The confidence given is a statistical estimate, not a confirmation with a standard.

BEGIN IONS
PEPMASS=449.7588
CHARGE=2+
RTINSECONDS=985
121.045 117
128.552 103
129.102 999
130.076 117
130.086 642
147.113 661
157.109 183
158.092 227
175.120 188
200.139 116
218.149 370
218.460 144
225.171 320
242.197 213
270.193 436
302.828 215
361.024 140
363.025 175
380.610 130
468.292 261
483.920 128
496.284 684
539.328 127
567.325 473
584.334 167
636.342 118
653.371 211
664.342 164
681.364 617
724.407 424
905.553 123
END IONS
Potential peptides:
1. RIPEANAK [99%]
Chemical formula: C38H67N13O12
Calculated monoisotopic mass: 897.5032 Da
Mass error: -0.2 ppm
Protein's organism: Proteus mirabilis
Residues whose order the peaks leave open: R1-I2, P3-E4
Annotation:
* 147.11 = y1+
* 218.15 = y2+
* 270.19 = b2+
* 496.28 = b4+
* 567.33 = b5+
* 681.36 = b6+
* 129.10 = y1-H2O+
* 130.09 = y1-NH3+
* 200.14 = y2-H2O+
* 724.41 = y7-H2O+
* 664.34 = b6-NH3+
* 242.20 = a2+
* 468.29 = a4+
* 539.33 = a5+
* 653.37 = a6+

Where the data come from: The study's record names Candida albicans and Proteus mirabilis HI4320. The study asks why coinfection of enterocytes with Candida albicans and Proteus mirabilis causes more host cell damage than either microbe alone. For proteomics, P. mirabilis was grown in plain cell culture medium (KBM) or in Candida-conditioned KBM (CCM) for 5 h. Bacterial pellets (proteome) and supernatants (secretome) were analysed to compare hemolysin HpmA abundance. Sample conditions: strain: HI4320; medium: KBM cell culture medium; treatment: none (unconditioned medium); time: 5 h. Digestion enzyme: trypsin. Acquired on Q Exactive HF.